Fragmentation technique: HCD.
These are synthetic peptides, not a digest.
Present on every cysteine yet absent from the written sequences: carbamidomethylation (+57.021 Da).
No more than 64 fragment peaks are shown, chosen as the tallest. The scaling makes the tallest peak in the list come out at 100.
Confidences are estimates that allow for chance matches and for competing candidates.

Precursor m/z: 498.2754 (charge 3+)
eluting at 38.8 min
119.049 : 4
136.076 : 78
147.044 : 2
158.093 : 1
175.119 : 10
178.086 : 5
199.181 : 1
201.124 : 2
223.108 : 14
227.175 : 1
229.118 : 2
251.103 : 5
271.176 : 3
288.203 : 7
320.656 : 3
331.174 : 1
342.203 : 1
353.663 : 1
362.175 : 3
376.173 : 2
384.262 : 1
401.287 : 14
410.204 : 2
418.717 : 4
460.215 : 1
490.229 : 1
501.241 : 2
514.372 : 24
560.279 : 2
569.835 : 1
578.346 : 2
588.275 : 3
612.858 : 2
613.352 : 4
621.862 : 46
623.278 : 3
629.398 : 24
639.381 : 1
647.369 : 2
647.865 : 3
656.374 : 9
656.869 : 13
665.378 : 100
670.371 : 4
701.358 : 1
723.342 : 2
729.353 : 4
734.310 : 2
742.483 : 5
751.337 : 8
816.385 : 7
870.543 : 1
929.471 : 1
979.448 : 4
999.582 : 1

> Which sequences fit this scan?
YSSREQLDLLLR [99%]

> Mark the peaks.
175.119 y1
288.203 y2
401.287 y3
514.372 y4
629.398 y5
742.483 y6
870.543 y7
999.582 y8
578.346 y9^2+
621.862 y10^2+
665.378 y11^2+
251.103 b2
623.278 b5
751.337 b6
376.173 b6^2+
979.448 b8
490.229 b8^2+
158.093 y1-NH3
271.176 y2-NH3
384.262 y3-NH3
569.835 y9-NH3^2+
612.858 y10-H2O^2+
613.352 y10-NH3^2+
656.374 y11-H2O^2+
656.869 y11-NH3^2+
734.310 b6-NH3
223.108 a2
723.342 a6
199.181 internal-LL-CO
201.124 internal-LD-CO
227.175 internal-LL
229.118 internal-LD
331.174 internal-SSR
342.203 internal-LDL
460.215 internal-SSRE
501.241 internal-SREQ
136.076 immonium Y

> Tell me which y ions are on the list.
y1, y2, y3, y4, y5, y6, y7, y8, y9, y10 and y11.